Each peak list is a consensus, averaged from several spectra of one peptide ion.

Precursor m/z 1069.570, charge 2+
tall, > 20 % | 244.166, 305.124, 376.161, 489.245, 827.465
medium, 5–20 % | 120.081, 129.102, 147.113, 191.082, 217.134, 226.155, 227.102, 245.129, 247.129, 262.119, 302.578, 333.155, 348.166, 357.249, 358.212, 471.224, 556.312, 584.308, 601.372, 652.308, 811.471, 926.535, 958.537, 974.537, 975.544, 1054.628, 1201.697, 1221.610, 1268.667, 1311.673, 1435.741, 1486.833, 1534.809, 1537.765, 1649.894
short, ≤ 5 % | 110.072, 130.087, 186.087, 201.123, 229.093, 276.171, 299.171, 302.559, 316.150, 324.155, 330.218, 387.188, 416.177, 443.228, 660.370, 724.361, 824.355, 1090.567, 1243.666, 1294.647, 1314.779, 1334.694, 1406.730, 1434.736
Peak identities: 147.113 is y1+ +K, 244.166 is y2+ +P, 357.249 is y3+ +I, 601.372 is y5+ +PF, 827.465 is y7+ +PE, 926.535 is y8+ +V, 1054.628 is y9+ +K, 1201.697 is y10+ +F, 1314.779 is y11+ +I, 1486.833 is y13+ +GD, 1649.894 is y14+ +Y, 974.537 is y17++ +NAL, 191.082 is b1+ +[Carbamyl]-F, 305.124 is b2+ +N, 376.161 is b3+ +A, 489.245 is b4+ +L, 652.308 is b5+ +Y, 824.355 is b7+ +GD, 1311.673 is b11+, 1537.765 is b13+ +PE, 129.102 is y1-H2O+, 130.087 is y1-NH3+, 226.155 is y2-H2O+, 1294.647 is b11-NH3+, 348.166 is a3+, 186.087 is internal NA, 217.134 is internal PF-CO, 227.102 is internal PE, 245.129 is internal PF, 276.171 is internal FK, 299.171 is internal NAL, 324.155 is internal PEP, 358.212 is internal PFI, 471.224 is internal PEPF, 584.308 is internal PEPFI, 120.081 is F immonium
Top candidate: [Carbamyl]-FNALYGDIFKVPEPFIPK
Confidence: secure, 99%
Not ruled out: none
Modifications: carbamylation on the N-terminus; Theoretical neutral mass: 2137.1248 Da; Bonds covered: 14 of 17

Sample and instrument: Biological source: Escherichia coli. Note that fragmentation was by HCD.